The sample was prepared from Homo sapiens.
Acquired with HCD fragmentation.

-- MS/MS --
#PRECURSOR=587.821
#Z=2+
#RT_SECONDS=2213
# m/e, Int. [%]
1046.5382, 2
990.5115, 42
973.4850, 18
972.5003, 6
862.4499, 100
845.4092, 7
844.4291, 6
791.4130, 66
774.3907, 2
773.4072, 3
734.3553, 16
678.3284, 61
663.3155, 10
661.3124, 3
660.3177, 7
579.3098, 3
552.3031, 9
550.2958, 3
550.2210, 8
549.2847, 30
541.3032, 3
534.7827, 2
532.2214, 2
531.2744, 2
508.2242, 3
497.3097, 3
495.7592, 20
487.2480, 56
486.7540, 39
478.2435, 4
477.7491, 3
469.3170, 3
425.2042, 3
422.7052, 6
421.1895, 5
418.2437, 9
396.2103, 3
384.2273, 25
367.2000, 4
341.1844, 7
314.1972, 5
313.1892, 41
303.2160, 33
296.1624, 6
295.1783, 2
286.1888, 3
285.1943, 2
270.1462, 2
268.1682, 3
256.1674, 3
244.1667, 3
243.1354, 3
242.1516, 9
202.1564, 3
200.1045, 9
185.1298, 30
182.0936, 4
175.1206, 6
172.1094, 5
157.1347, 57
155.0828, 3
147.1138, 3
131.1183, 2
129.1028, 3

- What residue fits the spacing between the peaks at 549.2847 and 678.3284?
  Taking the difference yields 129.0437, in agreement with glutamate (E), residue mass 129.0426.

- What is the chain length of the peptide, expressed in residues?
  Residues: 10.

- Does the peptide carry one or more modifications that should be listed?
  No modifications to list.

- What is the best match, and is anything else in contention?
  ALQALEMDRK
Match confidence: confident

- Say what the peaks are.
  y1-H2O at 129.10 | y1 at 147.11 | a2 at 157.13 | int(QA-CO) at 172.11 | b2 at 185.13 | int(QA) at 200.10 | int(LQ) at 242.15 | int(LE) at 243.14 | a3 at 285.19 | y2-NH3 at 286.19 | b3-H2O at 295.18 | b3-NH3 at 296.16 | y2 at 303.22 | b3 at 313.19 | b4-NH3 at 367.20 | b4 at 384.23 | y6++ at 396.21 | y3 at 418.24 | a5 at 469.32 | y8-H2O++ at 486.75 | y8-NH3++ at 487.25 | y8++ at 495.76 | b5 at 497.31 | y4-H2O at 531.27 | int(EMDR) at 532.22 | y4 at 549.28 | y9++ at 552.30 | precursor-NH3++ at 579.31 | y5-H2O at 660.32 | y5 at 678.33 | y6-H2O at 773.41 | y6-NH3 at 774.39 | y6 at 791.41 | y7 at 862.45 | y8-H2O at 972.50 | y8-NH3 at 973.49 | y8 at 990.51

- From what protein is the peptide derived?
  Spliceosome associated factor 3, U4/U6 recycling protein (SART3, Q15020), residues 759 to 768.